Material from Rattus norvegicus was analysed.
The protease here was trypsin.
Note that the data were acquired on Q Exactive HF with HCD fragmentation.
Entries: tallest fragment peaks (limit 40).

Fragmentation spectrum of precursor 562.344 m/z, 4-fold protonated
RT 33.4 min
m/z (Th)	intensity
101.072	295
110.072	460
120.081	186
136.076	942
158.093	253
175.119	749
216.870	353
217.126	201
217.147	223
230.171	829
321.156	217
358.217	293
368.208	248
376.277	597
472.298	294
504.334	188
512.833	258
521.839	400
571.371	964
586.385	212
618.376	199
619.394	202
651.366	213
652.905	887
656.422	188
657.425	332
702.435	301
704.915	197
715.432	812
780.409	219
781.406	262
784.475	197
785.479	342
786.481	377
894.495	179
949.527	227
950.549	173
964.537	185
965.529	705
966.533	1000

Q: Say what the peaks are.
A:
ion	m/z
b(7)²⁺	571.37
imm. Y	136.08
b(8)²⁺	652.91
tag ion	230.17
y(4)	715.43
y(1)	376.28
b(6)²⁺	521.84
b(9)²⁺	702.44
imm. Q	101.07
y(4)²⁺	358.22
b(6)-H2O²⁺	512.83
y(3)	618.38
y(2)	504.33

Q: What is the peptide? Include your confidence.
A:
1) [TMT6plex]-SGK[TMT6plex]PLTVYVQPNQK[TMT6plex] - near certain, 99%

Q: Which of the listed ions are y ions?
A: y1, y2, y3 and y4.

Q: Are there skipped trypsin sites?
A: Missed cleavages: none.

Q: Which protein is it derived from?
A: Glutamyl aminopeptidase (Enpep, P50123), residues 295 to 308 (other genes whose proteins hold it: 1).